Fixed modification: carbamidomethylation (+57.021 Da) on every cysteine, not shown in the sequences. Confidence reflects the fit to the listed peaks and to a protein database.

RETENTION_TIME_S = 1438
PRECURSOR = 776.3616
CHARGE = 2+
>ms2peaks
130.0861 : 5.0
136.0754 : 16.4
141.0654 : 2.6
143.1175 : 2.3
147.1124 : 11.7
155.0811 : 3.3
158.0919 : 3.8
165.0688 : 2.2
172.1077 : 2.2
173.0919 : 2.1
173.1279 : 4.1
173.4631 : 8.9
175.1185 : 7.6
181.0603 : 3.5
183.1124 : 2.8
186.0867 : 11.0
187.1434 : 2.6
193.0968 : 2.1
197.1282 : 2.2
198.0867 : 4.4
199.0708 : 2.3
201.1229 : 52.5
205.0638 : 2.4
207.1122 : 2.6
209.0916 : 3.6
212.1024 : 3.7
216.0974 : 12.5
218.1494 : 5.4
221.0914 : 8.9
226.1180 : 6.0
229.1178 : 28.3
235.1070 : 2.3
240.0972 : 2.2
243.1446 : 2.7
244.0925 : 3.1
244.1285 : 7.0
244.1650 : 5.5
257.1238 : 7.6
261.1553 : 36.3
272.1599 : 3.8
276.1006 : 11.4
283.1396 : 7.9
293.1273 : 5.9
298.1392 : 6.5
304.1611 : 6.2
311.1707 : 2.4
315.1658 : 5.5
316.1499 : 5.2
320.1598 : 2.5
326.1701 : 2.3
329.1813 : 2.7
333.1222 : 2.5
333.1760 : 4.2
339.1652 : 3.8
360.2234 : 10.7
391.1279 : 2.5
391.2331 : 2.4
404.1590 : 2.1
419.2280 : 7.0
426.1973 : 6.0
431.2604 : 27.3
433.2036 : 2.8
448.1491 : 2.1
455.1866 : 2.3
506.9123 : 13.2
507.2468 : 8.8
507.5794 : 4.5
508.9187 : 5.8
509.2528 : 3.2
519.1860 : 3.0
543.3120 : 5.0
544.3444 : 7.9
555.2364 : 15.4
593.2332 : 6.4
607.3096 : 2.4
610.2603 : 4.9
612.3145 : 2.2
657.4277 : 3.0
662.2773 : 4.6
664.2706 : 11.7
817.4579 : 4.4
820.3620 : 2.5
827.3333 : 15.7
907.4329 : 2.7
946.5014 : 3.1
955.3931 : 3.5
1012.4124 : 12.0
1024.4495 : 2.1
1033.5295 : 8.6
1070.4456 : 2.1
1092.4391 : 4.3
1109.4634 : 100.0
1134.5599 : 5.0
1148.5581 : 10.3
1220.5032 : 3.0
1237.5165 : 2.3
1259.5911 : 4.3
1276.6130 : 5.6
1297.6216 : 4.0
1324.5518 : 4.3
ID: AGM[+15.9949]QDSECIIAVNK 0.99
Precursor error: +1.1 ppm
Bonds covered: 11 of 13
Peak assignments: y1-NH3 = 130.0861, y1 = 147.1124, b3-CH4SO = 212.1024, y2-H2O = 243.1446, y2-NH3 = 244.1285, y2 = 261.1553, b3 = 276.1006, internal-GM[+15.9949]Q = 333.1222, y3 = 360.2234, internal-M[+15.9949]QD = 391.1279, b4 = 404.1590, y4 = 431.2604, internal-GM[+15.9949]QD = 448.1491, b5-CH4SO = 455.1866, b5 = 519.1860, y5 = 544.3444, y6 = 657.4277, y7 = 817.4579, y8 = 946.5014, y9 = 1033.5295, y10 = 1148.5581, y11-NH3 = 1259.5911, y11 = 1276.6130
Apparently also in the isolation window: DLSQPGQYACEER (2+), giving y1 = 175.1185, b2 = 229.1178, y2 = 304.1611, b3 = 316.1499, y3 = 433.2036, y4 = 593.2332, y5 = 664.2706, y6 = 827.3333, y7 = 955.3931, y8 = 1012.4124, y9 = 1109.4634, y10 = 1237.5165, y11 = 1324.5518

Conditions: Cecal microbial cells incubated anaerobically at 37 °C in 10-fold diluted Gifu medium with 4 g/l inulin or U-13C-inulin; proteins trypsin-digested; label-free DDA LC-MS/MS on Orbitrap Fusion. Enzymatic digestion was performed using trypsin. Note that the data were acquired on Orbitrap Fusion with HCD fragmentation.